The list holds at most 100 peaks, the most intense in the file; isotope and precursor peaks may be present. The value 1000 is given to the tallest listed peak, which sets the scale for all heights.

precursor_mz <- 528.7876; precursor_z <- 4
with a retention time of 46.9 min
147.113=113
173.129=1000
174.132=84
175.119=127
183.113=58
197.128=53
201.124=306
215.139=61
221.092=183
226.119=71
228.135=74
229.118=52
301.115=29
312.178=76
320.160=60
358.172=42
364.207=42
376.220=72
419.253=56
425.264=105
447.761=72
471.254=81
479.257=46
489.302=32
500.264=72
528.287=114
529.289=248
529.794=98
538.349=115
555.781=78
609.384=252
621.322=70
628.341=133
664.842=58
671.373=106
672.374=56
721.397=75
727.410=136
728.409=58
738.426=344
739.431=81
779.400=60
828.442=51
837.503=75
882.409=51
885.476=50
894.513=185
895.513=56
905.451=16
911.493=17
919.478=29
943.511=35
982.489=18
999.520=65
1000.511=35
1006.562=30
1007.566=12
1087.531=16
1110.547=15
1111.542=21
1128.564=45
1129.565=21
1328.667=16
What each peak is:
173.129: a(2)
201.124: b(2)
727.410: y(6)
147.113: y(1)
671.373: b(6)
174.132: a(2) 13C
471.254: int. LNKD
555.781: y(10)-H2O^2
721.397: y(13)^2
228.135: int. LN
376.220: y(3)
500.264: y(9)^2
621.322: y(11)^2
999.520: y(9)
215.139: int. TL
664.842: y(12)^2
183.113: b(2)-H2O
728.409: y(6) 13C
672.374: b(6) 13C
197.128: int. TL-H2O
229.118: int. DL
828.442: y(7)
885.476: y(8)
1128.564: y(10)
358.172: int. NKD
364.207: y(6)^2
489.302: y(4)
919.478: b(17)^2
301.115: int. ENG
1129.565: y(10) 13C
1111.542: y(10)-NH3
982.489: y(9)-NH3
1328.667: y(12)
1110.547: y(10)-H2O
Possible peptides:
- SLLNKDLSLENGTHTLTQK (confident)
Mods: none
Precursor mass error: -0.5 ppm
Share of listed intensity explained: 53%
Protein: DNA (cytosine-5)-methyltransferase 1 (Dnmt1, P13864)
Protein positions: 84-102
Observed mass: 2111.121 Da

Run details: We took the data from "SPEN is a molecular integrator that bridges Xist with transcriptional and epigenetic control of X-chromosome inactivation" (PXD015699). The material is from Mus musculus. Experimental condition: material: nuclear extract; extract: GFP-trap immunoprecipitate. Cleaved with trypsin. Run on Q Exactive HF-X, fragmented with HCD.